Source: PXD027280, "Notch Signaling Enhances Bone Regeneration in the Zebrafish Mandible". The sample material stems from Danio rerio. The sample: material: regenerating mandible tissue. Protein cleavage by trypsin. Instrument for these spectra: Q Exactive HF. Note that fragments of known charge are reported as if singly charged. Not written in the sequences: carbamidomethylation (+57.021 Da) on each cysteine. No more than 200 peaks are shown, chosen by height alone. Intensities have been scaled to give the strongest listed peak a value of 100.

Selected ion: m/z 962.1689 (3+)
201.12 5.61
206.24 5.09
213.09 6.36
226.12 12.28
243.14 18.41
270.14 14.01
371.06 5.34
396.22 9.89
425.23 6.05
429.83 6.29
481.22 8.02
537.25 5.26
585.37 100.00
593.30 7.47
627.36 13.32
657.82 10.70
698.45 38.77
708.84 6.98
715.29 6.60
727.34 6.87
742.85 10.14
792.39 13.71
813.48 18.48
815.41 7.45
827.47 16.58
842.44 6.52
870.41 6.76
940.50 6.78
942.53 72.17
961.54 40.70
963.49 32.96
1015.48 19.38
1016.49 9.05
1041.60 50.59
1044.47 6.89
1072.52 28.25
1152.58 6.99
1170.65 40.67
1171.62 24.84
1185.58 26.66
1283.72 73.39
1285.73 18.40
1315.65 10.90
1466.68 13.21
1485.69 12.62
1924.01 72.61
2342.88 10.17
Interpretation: APLNYGQAAEGLETSVIEVEDIPSLLR 90%
Modifications: none
Chemical formula: C127H206N32O44
Mass error: -0.6 ppm
Share of listed intensity explained: 56%
Backbone bonds with an ion: 12 of 26
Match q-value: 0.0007
Precursor neutral mass: 2883.485 Da
Assignments: 201.12: internal SL, 243.14: internal LE, 396.22: b4, 585.37: y5, 698.45: y6, 727.34: b7-17, 813.48: y7, 815.41: b8, 942.53: y8, 1015.48: b10, 1041.60: y9, 1072.52: b11, 1170.65: y10, 1185.58: b12, 1283.72: y11, 1485.69: b15-17